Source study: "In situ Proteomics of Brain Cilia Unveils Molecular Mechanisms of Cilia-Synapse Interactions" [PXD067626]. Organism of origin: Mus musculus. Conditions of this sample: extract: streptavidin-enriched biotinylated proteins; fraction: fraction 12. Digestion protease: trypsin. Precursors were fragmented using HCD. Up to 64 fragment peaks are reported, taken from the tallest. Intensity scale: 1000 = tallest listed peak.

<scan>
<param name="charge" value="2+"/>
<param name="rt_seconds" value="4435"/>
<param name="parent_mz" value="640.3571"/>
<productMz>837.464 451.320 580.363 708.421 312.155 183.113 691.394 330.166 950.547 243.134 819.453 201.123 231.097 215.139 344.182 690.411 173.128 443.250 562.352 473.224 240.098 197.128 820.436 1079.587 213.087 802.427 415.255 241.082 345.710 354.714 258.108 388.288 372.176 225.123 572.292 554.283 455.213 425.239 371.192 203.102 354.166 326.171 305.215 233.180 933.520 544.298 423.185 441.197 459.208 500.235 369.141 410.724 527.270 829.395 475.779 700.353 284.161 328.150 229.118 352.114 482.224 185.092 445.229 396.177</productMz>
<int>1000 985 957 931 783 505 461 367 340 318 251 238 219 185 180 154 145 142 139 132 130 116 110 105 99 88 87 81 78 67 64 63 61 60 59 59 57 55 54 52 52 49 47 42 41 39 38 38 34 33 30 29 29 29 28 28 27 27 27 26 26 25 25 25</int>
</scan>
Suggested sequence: VTELEQEK[+304.2071], 0.99
PTMs: a TMTpro tag on K8 | Formula: C49[13C]7H95N11[15N]2O20 | Monoisotopic mass: 1278.6992 Da | Precursor error: +0.4 ppm | Matched intensity: 91% | Bonds covered: 6 of 7 | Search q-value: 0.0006 | Protein: Unconventional myosin-Va (Myo5a, Q99104) | Measured neutral mass: 1278.700 Da | Order taken from the database: V1-T2
Ion assignments: 173.128 a2+ | 183.113 b2-H2O+ | 201.123 b2+ | 203.102 TE-CO internal | 213.087 TE-H2O internal | 215.139 EL-CO internal | 225.123 EL-H2O internal | 231.097 TE internal | 240.098 EQ-H2O internal | 243.134 EL internal | 258.108 EQ internal | 305.215 cleaved tag | 312.155 b3-H2O+ | 326.171 TEL-H2O internal | 330.166 b3+ | 344.182 TEL internal | 354.166 ELE-H2O internal | 371.192 LEQ internal | 372.176 ELE internal | 410.724 y4-NH3++ | 415.255 a4+ | 425.239 b4-H2O+ | 443.250 b4+ | 451.320 y1+ | 473.224 TELE internal | 475.779 y5++ | 500.235 ELEQ internal | 544.298 a5+ | 554.283 b5-H2O+ | 562.352 y2-H2O+ | 572.292 b5+ | 580.363 y2+ | 690.411 y3-H2O+ | 691.394 y3-NH3+ | 700.353 b6+ | 708.421 y3+ | 819.453 y4-H2O+ | 820.436 y4-NH3+ | 829.395 b7+ | 837.464 y4+ | 933.520 y5-NH3+ | 950.547 y5+ | 1079.587 y6+